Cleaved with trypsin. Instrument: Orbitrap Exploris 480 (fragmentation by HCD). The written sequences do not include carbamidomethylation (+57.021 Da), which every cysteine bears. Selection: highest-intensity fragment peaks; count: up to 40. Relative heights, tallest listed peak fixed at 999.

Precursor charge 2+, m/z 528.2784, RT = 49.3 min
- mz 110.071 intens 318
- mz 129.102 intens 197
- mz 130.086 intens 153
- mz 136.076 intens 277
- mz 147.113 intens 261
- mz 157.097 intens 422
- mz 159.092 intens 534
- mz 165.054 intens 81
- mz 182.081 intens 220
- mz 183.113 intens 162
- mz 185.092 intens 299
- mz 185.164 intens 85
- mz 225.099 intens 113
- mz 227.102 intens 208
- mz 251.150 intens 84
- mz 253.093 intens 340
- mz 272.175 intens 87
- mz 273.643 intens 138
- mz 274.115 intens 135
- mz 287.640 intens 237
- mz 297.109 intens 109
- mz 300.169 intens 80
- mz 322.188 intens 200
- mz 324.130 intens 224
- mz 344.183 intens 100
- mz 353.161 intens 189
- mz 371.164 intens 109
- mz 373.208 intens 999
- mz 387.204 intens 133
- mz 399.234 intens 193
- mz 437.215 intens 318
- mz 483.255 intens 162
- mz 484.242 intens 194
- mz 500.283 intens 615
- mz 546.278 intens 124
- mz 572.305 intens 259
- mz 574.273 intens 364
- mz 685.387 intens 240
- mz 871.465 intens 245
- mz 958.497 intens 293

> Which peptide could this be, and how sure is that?
PSWLAQPEK (prob. 99%)

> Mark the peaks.
373.208 is y3 | 159.092 is imm W | 157.097 is a2 | 185.092 is b2 | 958.497 is y8 | 147.113 is y1 | 572.305 is y5 | 871.465 is y7 | 685.387 is y6 | 227.102 is internal-PE | 129.102 is y1-H2O | 484.242 is y4-NH3 | 353.161 is b3-H2O | 483.255 is y4-H2O | 130.086 is y1-NH3 | 387.204 is internal-SWL | 272.175 is internal-WL-CO | 300.169 is internal-WL

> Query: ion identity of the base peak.
You are looking at y3 at m/z 373.208, which corresponds to the last 3 residues (PEK), charge 1+.

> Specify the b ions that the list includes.
b2.

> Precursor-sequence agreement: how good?
Calculation gives m/z 528.2796, hence an error of -2.4 ppm.

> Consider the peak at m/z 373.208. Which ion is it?
The ion observed at m/z 373.208 is y3. It represents the last 3 residues (PEK), charge 1+.